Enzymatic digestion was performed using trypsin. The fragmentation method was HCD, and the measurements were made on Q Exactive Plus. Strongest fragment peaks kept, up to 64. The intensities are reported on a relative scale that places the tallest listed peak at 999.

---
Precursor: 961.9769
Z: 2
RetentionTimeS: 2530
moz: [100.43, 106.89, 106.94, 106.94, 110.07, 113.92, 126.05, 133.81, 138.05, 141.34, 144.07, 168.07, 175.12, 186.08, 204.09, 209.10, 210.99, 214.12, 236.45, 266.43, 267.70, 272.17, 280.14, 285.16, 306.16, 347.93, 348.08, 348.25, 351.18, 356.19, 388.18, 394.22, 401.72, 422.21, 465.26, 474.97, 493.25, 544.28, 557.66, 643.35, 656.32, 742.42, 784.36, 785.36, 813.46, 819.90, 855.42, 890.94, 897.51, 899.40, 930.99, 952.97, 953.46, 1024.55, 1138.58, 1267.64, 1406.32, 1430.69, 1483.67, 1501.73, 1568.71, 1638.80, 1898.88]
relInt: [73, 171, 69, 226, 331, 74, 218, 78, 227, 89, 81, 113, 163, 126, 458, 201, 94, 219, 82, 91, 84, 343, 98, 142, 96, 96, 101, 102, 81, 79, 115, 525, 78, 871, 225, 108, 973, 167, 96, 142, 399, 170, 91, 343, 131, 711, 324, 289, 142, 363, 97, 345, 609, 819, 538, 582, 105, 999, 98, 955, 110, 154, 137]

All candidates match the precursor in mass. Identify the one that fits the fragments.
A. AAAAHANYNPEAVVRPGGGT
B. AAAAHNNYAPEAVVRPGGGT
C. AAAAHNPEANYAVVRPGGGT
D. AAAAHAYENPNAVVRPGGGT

AAAAHAYENPNAVVRPGGGT, candidate D.

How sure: very strong
Assignments:
  110.07 imm(H)
  209.10 internal-AH
  214.12 b3
  280.14 internal-AAH
  285.16 b4
  351.18 internal-AAAH
  388.18 y5
  394.22 a5
  422.21 b5
  465.26 a6
  493.25 b6
  544.28 y6
  643.35 y7
  656.32 b7
  742.42 y8
  785.36 b8
  813.46 y9
  819.90 y16^2+
  855.42 y17^2+
  890.94 y18^2+
  899.40 b9
  952.97 p-H2O^2+
  953.46 p-NH3^2+
  1024.55 y11
  1138.58 y12
  1267.64 y13
  1430.69 y14
  1501.73 y15
  1638.80 y16